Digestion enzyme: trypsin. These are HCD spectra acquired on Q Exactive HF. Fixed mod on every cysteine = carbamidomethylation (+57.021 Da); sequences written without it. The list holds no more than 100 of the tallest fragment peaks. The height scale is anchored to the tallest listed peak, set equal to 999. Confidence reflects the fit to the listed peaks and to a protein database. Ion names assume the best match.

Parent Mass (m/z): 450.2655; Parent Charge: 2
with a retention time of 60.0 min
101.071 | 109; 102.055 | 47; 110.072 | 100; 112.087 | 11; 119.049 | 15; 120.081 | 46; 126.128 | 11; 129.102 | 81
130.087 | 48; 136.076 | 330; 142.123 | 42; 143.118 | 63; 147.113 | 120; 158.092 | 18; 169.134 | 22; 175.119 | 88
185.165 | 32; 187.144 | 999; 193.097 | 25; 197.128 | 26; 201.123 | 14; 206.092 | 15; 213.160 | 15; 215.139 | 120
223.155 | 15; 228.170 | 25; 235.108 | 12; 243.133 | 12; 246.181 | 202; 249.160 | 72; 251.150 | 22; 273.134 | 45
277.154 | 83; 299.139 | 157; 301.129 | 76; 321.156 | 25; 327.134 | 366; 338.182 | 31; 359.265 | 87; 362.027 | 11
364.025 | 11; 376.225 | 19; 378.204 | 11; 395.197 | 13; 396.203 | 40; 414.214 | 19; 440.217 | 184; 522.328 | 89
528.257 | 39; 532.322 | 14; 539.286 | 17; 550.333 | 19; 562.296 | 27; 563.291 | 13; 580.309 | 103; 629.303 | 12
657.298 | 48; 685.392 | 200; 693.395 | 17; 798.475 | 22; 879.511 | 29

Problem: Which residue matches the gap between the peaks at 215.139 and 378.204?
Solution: The distance between the peaks is 163.065, which fits the residue mass of tyrosine (Y), 163.063.

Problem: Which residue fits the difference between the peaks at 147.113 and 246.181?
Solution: The distance between the peaks is 99.068, which fits the residue mass of valine (V), 99.068.

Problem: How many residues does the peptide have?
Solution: It has 7 residues.

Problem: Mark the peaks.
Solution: y1-H2O 129.10, y1-NH3 130.09, immonium Y 136.08, y1 147.11, internal IV-CO 185.17, a2 187.14, b2-H2O 197.13, internal IV 213.16, b2 215.14, y2-H2O 228.17, y2 246.18, internal LY-CO 249.16, internal LY 277.15, internal YY-CO 299.14, internal YY 327.13, y3 359.27, internal YIV 376.23, b3 378.20, internal LYY 440.22, y4 522.33, internal YYIV 539.29, y5 685.39, y6 798.48

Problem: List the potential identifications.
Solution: TLYYIVK (prob. 0.99)

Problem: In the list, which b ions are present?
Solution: b2 and b3.

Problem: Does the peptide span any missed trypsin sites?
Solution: Missed sites: 0.

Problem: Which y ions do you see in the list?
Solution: y1, y2, y3, y4, y5 and y6.